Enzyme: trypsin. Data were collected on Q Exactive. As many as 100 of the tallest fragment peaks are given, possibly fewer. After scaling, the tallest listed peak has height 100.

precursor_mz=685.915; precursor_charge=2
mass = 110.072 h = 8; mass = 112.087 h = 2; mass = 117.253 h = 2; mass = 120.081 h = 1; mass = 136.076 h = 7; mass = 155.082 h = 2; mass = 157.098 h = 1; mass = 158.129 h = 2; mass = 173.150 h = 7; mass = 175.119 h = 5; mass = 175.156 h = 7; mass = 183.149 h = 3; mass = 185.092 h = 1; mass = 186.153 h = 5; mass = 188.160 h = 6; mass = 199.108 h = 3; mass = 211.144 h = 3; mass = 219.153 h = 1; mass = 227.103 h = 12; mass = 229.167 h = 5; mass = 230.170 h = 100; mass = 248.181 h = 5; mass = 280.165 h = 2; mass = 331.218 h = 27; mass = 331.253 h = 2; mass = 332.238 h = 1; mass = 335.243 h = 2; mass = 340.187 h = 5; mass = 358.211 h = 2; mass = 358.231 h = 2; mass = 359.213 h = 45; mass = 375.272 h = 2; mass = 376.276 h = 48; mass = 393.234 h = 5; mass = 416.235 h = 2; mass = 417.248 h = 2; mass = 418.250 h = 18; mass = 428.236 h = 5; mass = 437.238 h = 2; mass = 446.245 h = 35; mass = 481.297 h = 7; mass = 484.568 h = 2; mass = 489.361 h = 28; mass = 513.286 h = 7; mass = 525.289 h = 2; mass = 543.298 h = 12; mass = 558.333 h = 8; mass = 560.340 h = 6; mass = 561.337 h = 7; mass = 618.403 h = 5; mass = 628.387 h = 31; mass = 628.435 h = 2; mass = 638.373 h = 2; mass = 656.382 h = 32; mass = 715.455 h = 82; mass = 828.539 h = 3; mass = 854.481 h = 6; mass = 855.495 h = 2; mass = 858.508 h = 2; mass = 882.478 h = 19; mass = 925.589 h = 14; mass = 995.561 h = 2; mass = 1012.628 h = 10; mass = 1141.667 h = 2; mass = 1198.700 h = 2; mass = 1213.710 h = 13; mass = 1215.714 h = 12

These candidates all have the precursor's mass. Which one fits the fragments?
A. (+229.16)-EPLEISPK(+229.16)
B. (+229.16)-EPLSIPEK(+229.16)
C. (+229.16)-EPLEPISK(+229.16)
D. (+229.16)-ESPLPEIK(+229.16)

(+229.16)-ESPLPEIK(+229.16), listed as D. Matched b and y ions: 4 for A, 7 for B, 4 for C and 14 for D.

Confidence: very high
Fragment assignments:
m/z 376.276: y1
m/z 489.361: y2
m/z 618.403: y3
m/z 715.455: y4
m/z 358.231: y4++
m/z 828.539: y5
m/z 925.589: y6
m/z 1012.628: y7
m/z 359.213: b1
m/z 446.245: b2
m/z 543.298: b3
m/z 656.382: b4
m/z 882.478: b6
m/z 995.561: b7
m/z 428.236: b2-H2O
m/z 525.289: b3-H2O
m/z 638.373: b4-H2O
m/z 331.218: a1
m/z 418.250: a2
m/z 628.387: a4
m/z 854.481: a6
m/z 157.098: internal-SP-CO
m/z 183.149: internal-PL-CO
m/z 185.092: internal-SP
m/z 199.108: internal-PE-CO
m/z 211.144: internal-PL
m/z 227.103: internal-PE
m/z 340.187: internal-LPE
m/z 437.238: internal-PLPE
m/z 230.170: whole tag